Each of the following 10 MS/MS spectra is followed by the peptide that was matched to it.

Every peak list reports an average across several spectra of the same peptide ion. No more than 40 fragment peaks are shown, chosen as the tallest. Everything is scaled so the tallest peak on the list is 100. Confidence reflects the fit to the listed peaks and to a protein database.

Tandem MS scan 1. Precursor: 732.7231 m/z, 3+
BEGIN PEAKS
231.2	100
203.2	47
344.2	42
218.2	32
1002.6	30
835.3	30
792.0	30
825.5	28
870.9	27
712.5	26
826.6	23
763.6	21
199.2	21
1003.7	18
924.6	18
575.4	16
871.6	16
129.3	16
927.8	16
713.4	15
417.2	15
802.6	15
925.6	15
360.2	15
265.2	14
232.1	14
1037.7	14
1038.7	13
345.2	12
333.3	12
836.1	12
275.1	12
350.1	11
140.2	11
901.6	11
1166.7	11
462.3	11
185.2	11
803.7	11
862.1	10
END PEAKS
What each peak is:
| m/z | ion |
|---|---|
| 231.2 | b2 |
| 203.2 | a2 |
| 344.2 | b3 |
| 218.2 | y2 |
| 835.3 | y15^2 |
| 825.5 | y7 |
| 870.9 | y16^2 |
| 712.5 | y6 |
| 924.6 | y8 |
| 575.4 | y5 |
| 713.4 | y6 M+1 |
| 802.6 | b15-H2O^2 |
| 1037.7 | y9 |
| 333.3 | y3 |
| 462.3 | y4 |
Ranked matches: {"TELIASGPFDQLVLHLEDAK": "near certain"}
PTMs: none

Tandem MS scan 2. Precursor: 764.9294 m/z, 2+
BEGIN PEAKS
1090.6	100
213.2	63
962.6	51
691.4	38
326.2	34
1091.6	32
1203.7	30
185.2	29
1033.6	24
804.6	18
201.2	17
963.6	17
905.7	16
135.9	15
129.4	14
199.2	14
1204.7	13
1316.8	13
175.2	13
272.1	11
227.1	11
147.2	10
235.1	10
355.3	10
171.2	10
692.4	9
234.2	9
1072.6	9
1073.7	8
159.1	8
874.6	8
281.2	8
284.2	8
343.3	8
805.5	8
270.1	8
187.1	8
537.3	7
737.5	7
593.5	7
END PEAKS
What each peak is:
| m/z | ion |
|---|---|
| 1090.6 | y11 |
| 213.2 | b2 |
| 962.6 | y9 |
| 691.4 | y6 |
| 326.2 | b3 |
| 1091.6 | y11 M+1 |
| 1203.7 | y12 |
| 185.2 | a2 |
| 1033.6 | y10 |
| 804.6 | y7 |
| 963.6 | y9 M+1 |
| 905.7 | y8 |
| 1204.7 | y12 M+1 |
| 1316.8 | y13 |
| 175.2 | y1 |
| 692.4 | y6 M+1 |
| 1072.6 | y11-H2O |
| 805.5 | y7 M+1 |
| 593.5 | y12-H2O^2 |
Ranked matches: {"VLLLGAGTLGC(cam)EVAR": "near certain"}
PTMs: carbamidomethylation on C11

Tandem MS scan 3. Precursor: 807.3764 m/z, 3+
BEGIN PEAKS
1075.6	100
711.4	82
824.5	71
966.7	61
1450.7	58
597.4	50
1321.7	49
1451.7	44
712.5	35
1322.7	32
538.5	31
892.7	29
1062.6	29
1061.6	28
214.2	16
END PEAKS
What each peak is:
| m/z | ion |
|---|---|
| 1075.6 | y10 |
| 711.4 | y6 |
| 824.5 | y7 |
| 966.7 | y17-H2O^2 |
| 1450.7 | y13 |
| 597.4 | y5 |
| 1321.7 | y12 |
| 1451.7 | y13 M+1 |
| 712.5 | y6 M+1 |
| 1322.7 | y12 M+1 |
| 538.5 | y10^2 |
Ranked matches: {"SAAQLEQEIEDMGGHLNAYTSR": "very likely"}
PTMs: none

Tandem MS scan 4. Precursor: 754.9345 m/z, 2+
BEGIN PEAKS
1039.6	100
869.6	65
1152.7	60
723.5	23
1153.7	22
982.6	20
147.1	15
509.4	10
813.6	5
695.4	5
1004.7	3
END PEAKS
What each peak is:
| m/z | ion |
|---|---|
| 1039.6 | y11 |
| 869.6 | y9 |
| 1152.7 | y12 |
| 1153.7 | y12 M+1 |
| 982.6 | y10 |
| 147.1 | y1 |
| 509.4 | b6-H2O |
Ranked matches: {"SLGVIGLGGLGHMAVK": "very likely"}
PTMs: none

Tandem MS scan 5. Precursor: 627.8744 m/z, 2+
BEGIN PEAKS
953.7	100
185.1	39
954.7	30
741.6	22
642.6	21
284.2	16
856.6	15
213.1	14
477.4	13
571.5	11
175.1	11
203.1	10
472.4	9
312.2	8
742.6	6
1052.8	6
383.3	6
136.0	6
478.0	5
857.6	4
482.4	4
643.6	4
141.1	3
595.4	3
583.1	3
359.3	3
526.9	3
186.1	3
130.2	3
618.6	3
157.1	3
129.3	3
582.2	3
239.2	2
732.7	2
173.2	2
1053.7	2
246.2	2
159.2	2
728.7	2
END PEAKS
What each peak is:
| m/z | ion |
|---|---|
| 953.7 | y9 |
| 185.1 | b2-H2O |
| 954.7 | y9 M+1 |
| 741.6 | y7 |
| 642.6 | y6 |
| 284.2 | b3-H2O |
| 856.6 | y8 |
| 477.4 | y9^2 |
| 571.5 | y5 |
| 175.1 | y1 or a2 |
| 203.1 | b2 |
| 472.4 | y4 |
| 742.6 | y7 M+1 |
| 857.6 | y8 M+1 |
| 643.6 | y6 M+1 |
| 595.4 | b6-H2O |
| 359.3 | y3 |
| 526.9 | y10^2 |
| 157.1 | y1-H2O |
| 246.2 | y2 |
Ranked matches: {"TTVPDVAVLLAR": "near certain"}
PTMs: none

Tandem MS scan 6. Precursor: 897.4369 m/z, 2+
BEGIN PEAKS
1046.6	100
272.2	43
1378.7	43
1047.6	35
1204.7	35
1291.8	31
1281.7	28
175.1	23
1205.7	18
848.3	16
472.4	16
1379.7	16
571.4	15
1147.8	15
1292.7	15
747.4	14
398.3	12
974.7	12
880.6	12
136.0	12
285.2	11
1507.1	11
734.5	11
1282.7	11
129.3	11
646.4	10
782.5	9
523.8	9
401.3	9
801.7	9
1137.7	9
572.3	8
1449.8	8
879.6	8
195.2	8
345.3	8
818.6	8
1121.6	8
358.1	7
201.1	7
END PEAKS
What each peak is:
| m/z | ion |
|---|---|
| 1046.6 | y9 |
| 272.2 | y2 |
| 1378.7 | y13 |
| 1047.6 | y9 M+1 |
| 1204.7 | y11 |
| 1291.8 | y12 |
| 175.1 | b2 or y1 |
| 1205.7 | y11 M+1 |
| 848.3 | y7 |
| 472.4 | y4 |
| 1379.7 | y13 M+1 |
| 571.4 | y5 |
| 1147.8 | y10 |
| 1292.7 | y12 M+1 |
| 398.3 | b5-H2O |
| 734.5 | y6 |
| 646.4 | y12^2 |
| 523.8 | y9^2 |
| 401.3 | y3 |
| 801.7 | y16-H2O^2 |
| 1449.8 | y14 |
| 345.3 | b4 |
Ranked matches: {"SSLGASSGTPTNYVAEPR": "near certain"}
PTMs: none

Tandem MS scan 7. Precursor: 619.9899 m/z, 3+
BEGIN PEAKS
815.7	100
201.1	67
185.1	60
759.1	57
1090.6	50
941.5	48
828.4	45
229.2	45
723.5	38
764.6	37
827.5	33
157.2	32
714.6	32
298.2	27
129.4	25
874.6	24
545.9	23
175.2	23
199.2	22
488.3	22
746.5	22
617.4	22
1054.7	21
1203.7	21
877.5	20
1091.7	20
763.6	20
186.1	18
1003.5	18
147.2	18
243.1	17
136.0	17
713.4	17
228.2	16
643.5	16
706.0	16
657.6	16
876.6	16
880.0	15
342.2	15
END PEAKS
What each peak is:
| m/z | ion |
|---|---|
| 815.7 | y14^2 |
| 201.1 | a2 |
| 759.1 | y13^2 |
| 1090.6 | y9 |
| 229.2 | b2 |
| 723.5 | y12^2 |
| 157.2 | y1-H2O |
| 714.6 | y12-H2O^2 |
| 874.6 | y7 |
| 545.9 | y9^2 |
| 175.2 | y1 |
| 488.3 | y4 |
| 746.5 | y6 |
| 617.4 | y5 |
| 1203.7 | y10 |
| 1091.7 | y9 M+1 |
| 1003.5 | y8 |
| 228.2 | y2-H2O |
| 657.6 | y11-H2O^2 |
| 880.0 | y15^2 |
Ranked matches: {"VELANQLSEKEEEIAR": "near certain"}
PTMs: none

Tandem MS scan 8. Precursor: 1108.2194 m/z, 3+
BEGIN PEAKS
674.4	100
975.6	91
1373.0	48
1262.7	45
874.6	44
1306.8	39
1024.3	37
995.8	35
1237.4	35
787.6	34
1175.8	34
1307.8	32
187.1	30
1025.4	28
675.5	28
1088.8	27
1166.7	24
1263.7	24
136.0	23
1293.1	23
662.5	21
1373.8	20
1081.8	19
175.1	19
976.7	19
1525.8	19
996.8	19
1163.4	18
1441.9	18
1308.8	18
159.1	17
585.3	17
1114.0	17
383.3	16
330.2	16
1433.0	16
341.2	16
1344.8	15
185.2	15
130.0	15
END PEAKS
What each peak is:
| m/z | ion |
|---|---|
| 674.4 | y6 |
| 975.6 | y9 |
| 1262.7 | y12 |
| 874.6 | y8 |
| 787.6 | y7 |
| 1175.8 | y11 |
| 675.5 | y6 M+1 |
| 1088.8 | y10 |
| 1166.7 | b11 |
| 175.1 | y1 |
| 976.7 | y9 M+1 |
| 1525.8 | b14 |
| 1433.0 | y14 |
Ranked matches: {"STNVLLDGDHNPYVSDYGLSSLTSLPITTSR": "very likely"}
PTMs: none

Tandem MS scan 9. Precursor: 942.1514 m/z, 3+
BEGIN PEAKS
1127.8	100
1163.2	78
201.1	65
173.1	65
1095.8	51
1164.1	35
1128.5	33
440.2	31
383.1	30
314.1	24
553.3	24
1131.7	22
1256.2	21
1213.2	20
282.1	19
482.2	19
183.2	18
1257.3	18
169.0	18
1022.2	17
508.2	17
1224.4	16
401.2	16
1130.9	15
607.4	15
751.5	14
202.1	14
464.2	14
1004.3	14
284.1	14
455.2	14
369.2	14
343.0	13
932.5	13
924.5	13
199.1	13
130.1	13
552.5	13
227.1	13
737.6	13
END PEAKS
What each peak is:
| m/z | ion |
|---|---|
| 1127.8 | y21^2 |
| 1163.2 | y22^2 |
| 201.1 | b2 |
| 173.1 | a2 |
| 383.1 | b4-H2O |
| 314.1 | b3 |
| 553.3 | b6-H2O |
| 1256.2 | y24^2 |
| 482.2 | b5-H2O |
| 183.2 | b2-H2O |
| 508.2 | y4 |
| 401.2 | b4 |
| 130.1 | y1-NH3 |
Ranked matches: {"SLLSVAPLNDILHEGSAANDAVETM(ox)IK": "very likely"}
PTMs: oxidation on M25

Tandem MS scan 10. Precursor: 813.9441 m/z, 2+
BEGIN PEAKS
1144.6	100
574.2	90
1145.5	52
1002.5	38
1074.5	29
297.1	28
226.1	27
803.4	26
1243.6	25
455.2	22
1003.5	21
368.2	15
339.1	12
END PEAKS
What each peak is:
| m/z | ion |
|---|---|
| 1144.6 | y12 |
| 574.2 | y6 |
| 1145.5 | y12 M+1 |
| 1002.5 | y10 |
| 803.4 | y8 |
| 1243.6 | y13 |
| 455.2 | a6 |
| 1003.5 | y10 M+1 |
Ranked matches: {"SAGPAVAAAQTKPSVSGK": "very likely"}
PTMs: none

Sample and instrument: Species sampled: Zea mays. Fragmentation | HCD. MS2 resolution: low (0.5 m/z tolerance).